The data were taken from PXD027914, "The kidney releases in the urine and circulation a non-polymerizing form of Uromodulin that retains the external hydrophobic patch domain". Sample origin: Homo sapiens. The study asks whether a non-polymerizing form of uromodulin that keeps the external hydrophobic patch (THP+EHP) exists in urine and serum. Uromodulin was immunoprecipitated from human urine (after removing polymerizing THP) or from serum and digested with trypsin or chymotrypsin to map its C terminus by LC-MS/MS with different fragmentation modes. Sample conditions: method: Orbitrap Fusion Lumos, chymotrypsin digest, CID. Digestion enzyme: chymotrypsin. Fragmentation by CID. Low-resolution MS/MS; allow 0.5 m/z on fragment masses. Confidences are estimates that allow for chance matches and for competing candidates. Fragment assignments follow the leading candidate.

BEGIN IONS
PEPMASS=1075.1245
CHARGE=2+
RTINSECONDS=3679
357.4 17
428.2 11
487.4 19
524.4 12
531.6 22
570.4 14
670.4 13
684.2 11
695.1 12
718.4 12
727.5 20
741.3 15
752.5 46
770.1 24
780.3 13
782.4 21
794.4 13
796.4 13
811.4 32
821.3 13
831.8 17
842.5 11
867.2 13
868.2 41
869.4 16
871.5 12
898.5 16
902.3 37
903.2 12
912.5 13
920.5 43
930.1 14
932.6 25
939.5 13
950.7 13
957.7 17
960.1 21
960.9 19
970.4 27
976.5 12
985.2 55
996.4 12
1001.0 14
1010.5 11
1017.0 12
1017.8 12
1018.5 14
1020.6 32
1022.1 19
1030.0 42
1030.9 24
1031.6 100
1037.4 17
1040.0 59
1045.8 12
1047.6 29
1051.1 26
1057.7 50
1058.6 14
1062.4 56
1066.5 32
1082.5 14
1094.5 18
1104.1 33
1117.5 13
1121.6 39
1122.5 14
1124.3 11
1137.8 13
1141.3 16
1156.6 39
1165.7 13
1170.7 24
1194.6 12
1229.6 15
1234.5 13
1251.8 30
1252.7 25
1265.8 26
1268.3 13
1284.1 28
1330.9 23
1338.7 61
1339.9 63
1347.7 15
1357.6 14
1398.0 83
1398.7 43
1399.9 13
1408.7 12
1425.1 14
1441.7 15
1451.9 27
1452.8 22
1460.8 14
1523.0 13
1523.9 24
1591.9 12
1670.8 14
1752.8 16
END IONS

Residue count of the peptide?
Length: 22 residues.

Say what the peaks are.
487.4 [y5], 670.4 [a7 or y14++], 752.5 [y8], 794.4 [b8-NH3], 811.4 [b8], 898.5 [b9], 1066.5 [precursor-H2O++], 1194.6 [y12], 1251.8 [y13], 1252.7 [y13 isotope], 1265.8 [b13-NH3], 1338.7 [y14], 1339.9 [y14 isotope], 1398.0 [b14], 1451.9 [y15], 1452.8 [y15 isotope], 1523.0 [y16], 1591.9 [b16]

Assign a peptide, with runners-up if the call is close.
VVAQTKAISGLTIDGHAVGAKL
Estimated confidence: 99%

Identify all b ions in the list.
b8, b9, b14 and b16.

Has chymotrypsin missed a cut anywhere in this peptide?
The sequence shows 1: after L11.

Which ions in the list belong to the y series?
y5, y8, y12, y13, y14, y15 and y16.

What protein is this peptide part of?
IgGFc-binding protein (FCGBP, Q9Y6R7), residues 360 to 381.